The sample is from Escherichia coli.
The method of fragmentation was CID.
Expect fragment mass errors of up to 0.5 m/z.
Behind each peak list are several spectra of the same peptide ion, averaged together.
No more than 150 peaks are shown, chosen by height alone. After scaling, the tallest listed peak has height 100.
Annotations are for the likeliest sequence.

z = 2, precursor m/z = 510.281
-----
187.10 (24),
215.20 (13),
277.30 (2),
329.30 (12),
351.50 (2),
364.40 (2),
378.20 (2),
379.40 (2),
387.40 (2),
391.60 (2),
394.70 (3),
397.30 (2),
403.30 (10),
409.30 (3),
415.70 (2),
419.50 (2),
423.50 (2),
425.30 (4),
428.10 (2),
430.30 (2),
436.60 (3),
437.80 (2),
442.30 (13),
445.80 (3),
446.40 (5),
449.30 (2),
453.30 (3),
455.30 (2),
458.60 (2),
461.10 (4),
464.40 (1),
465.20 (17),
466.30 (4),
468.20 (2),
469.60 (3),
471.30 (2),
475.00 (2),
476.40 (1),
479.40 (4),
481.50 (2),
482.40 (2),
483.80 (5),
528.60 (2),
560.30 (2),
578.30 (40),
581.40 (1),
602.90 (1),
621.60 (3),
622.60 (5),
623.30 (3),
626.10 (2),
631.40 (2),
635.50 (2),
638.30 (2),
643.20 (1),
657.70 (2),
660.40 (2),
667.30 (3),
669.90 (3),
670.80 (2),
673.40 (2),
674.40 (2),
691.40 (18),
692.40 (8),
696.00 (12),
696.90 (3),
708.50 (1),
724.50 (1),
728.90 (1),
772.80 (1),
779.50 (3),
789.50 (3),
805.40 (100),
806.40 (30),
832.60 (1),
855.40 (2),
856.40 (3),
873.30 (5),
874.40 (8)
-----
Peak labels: 465.20 = y4 | 578.30 = y5 +I | 691.40 = y6 +I | 805.40 = y7 +N | 403.30 = y7 2+ | 215.20 = b2 +TL | 329.30 = b3 +N | 442.30 = b4 +I | 560.30 = y5-H2O | 673.40 = y6-H2O | 425.30 = b4-NH3 | 856.40 = b8-NH3 | 187.10 = a2 | 466.30 = y4 M+1 | 692.40 = y6 M+1 | 806.40 = y7 M+1
Hits:
1) TLNIIM[Oxidation]GNK | 0.99
PTMs: oxidation on M6
Calculated mass: 1018.5481 Da
From protein: Thiol:disulfide interchange protein DsbG (dsbG, P77202)
Protein positions: 240-248
Order not fixed by the main ion series: T1-L2, M6-K9